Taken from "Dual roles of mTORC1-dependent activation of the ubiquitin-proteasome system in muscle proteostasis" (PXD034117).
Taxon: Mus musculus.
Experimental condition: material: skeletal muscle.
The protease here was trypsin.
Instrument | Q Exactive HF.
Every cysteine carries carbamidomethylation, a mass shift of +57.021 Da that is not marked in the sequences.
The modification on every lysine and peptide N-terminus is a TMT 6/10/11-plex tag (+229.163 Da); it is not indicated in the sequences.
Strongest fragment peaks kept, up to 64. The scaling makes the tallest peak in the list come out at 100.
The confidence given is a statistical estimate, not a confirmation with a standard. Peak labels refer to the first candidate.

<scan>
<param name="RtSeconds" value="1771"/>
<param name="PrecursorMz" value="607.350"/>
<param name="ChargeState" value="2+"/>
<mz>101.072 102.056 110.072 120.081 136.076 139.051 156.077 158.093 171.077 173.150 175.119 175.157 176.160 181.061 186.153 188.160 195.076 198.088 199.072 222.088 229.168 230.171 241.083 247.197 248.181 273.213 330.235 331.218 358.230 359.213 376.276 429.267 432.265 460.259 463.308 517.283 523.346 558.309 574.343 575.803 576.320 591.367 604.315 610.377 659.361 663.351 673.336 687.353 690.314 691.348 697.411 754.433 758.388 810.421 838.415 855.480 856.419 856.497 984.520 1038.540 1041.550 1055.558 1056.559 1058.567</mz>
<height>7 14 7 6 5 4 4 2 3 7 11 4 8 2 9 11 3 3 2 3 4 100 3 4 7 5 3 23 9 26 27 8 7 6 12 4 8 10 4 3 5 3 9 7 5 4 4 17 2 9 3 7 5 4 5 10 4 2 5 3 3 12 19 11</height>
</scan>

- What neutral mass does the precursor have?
  M = (m/z − 1.00728) × 2 = 1212.685 Da.

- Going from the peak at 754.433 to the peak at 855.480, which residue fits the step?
  Gap 101.047: threonine (T), residue mass 101.048.

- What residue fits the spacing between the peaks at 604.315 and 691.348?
  That is a gap of 87.033, so it matches serine (S) (residue mass 87.032).

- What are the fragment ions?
  y1 +K at 376.276, y2 +F at 523.346, y3 +S at 610.377, y4 +S at 697.411, y5 +G at 754.433, y6 +T at 855.480, b1 +E at 359.213, b2 +T at 460.259, b3 +G at 517.283, b4 +S at 604.315, b5 +S at 691.348, b6 +F at 838.415, b5-18 at 673.336, a1 at 331.218, a2 at 432.265, a4 at 576.320, a5 at 663.351, a6 at 810.421, immonium E at 102.056, immonium F at 120.081, whole tag at 230.171

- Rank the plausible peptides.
  ETGSSFK
Est. probability: 0.99

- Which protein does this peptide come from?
  Type II inositol 3,4-bisphosphate 4-phosphatase (Inpp4b, Q6P1Y8), residues 304 to 310.

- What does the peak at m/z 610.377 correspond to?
  The ion observed at m/z 610.377 is y3. It represents the last 3 residues (SFK), charge 1+.

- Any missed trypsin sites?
  Missed cleavages: none.